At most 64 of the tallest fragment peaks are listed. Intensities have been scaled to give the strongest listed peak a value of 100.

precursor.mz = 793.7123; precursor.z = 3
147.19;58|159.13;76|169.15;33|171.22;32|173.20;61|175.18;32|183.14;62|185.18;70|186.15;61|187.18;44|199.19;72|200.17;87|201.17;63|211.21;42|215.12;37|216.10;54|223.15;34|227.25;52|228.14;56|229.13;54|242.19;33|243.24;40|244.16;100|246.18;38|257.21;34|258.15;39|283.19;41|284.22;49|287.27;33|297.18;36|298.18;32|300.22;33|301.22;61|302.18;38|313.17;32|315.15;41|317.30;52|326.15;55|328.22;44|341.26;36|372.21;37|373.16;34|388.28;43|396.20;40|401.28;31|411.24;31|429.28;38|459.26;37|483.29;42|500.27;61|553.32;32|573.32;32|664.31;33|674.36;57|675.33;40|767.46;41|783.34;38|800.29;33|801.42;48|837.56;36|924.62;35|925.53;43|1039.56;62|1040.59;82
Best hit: NEGQAWNIEANIDSYTNAAAVK
Est. probability: 99%
Modified residues: none | Mass error: +0.5 ppm | Intensity explained: 30% | Bonds covered: 15 of 21 | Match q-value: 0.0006 | Measured neutral mass: 2378.115 Da
Peaks accounted for:
mz,ion
147.19,y1
159.13,immonium W
216.10,a2
244.16,b2
246.18,y2
301.22,b3
317.30,y3
388.28,y4
429.28,b4
459.26,y5
500.27,b5
573.32,y6
674.36,y7
800.29,b7
837.56,y8
924.62,y9
1039.56,y10

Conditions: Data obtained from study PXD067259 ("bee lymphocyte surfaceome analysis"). Organism of origin: Apis mellifera. Digestion enzyme: trypsin. Fragmentation by HCD; spectra measured on Orbitrap Exploris 240. Low-resolution MS/MS; allow 0.5 m/z on fragment masses.